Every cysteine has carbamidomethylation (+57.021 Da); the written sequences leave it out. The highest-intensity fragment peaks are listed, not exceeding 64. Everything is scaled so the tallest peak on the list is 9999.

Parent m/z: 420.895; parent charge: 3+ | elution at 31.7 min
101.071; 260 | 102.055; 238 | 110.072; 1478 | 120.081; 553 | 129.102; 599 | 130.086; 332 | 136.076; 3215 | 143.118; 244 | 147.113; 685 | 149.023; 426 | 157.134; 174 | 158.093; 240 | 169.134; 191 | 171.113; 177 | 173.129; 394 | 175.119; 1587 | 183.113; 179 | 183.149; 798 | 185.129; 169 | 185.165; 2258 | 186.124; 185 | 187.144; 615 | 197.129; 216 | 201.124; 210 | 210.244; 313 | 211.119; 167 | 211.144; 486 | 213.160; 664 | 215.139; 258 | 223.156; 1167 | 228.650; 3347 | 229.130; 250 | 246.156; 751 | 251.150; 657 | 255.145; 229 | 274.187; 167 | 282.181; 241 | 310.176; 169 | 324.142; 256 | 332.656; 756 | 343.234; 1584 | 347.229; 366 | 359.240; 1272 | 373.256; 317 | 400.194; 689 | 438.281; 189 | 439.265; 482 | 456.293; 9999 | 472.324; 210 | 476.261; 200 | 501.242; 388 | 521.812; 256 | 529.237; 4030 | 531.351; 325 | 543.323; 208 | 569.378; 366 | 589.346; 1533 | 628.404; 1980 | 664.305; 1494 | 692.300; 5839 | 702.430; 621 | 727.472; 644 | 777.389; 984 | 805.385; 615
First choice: ARGDEYLPLAR [99%]
Mods: none | Chemical formula: C55H89N17O17 | Taxon: Cupriavidus necator | Neutral mass: 1259.663 Da | Residues the ladder does not order: A1-D4
Ions assigned:
101.071; 260 ? | 102.055; 238 immonium E | 110.072; 1478 ? | 120.081; 553 ? | 129.102; 599 ? | 130.086; 332 ? | 136.076; 3215 immonium Y | 143.118; 244 ? | 147.113; 685 ? | 149.023; 426 ? | 157.134; 174 internal-LA-CO | 158.093; 240 y(1)-NH3 | 169.134; 191 ? | 171.113; 177 ? | 173.129; 394 ? | 175.119; 1587 y(1) | 183.113; 179 ? | 183.149; 798 internal-LP-CO | 185.129; 169 internal-LA | 185.165; 2258 ? | 186.124; 185 ? | 187.144; 615 ? | 197.129; 216 ? | 201.124; 210 ? | 210.244; 313 ? | 211.119; 167 b(2)-NH3 | 211.144; 486 internal-LP | 213.160; 664 ? | 215.139; 258 ? | 223.156; 1167 ? | 228.650; 3347 y(4)^2 | 229.130; 250 y(2)-NH3 | 246.156; 751 y(2) | 251.150; 657 ? | 255.145; 229 ? | 274.187; 167 ? | 282.181; 241 internal-PLA | 310.176; 169 ? | 324.142; 256 ? | 332.656; 756 ? | 343.234; 1584 ? | 347.229; 366 ? | 359.240; 1272 y(3) | 373.256; 317 ? | 400.194; 689 b(4) | 438.281; 189 y(4)-H2O | 439.265; 482 y(4)-NH3 | 456.293; 9999 y(4) | 472.324; 210 ? | 476.261; 200 ? | 501.242; 388 a(5) | 521.812; 256 ? | 529.237; 4030 b(5) | 531.351; 325 ? | 543.323; 208 ? | 569.378; 366 y(5) | 589.346; 1533 ? | 628.404; 1980 ? | 664.305; 1494 a(6) | 692.300; 5839 b(6) | 702.430; 621 ? | 727.472; 644 ? | 777.389; 984 a(7) | 805.385; 615 b(7)

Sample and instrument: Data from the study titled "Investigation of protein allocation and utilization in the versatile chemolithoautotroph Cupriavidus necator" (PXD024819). The material is from Cupriavidus necator H16. Conditions of this sample: strain: H16 (DSM 428); genome: GCA_000009285.2; material: whole cells; setting: chemostat steady state; medium: minimal medium, ammonium limitation (fructose carbon source); dilution rate: 0.25 per hour. The proteins were cleaved with trypsin. Acquired on Q Exactive HF with HCD.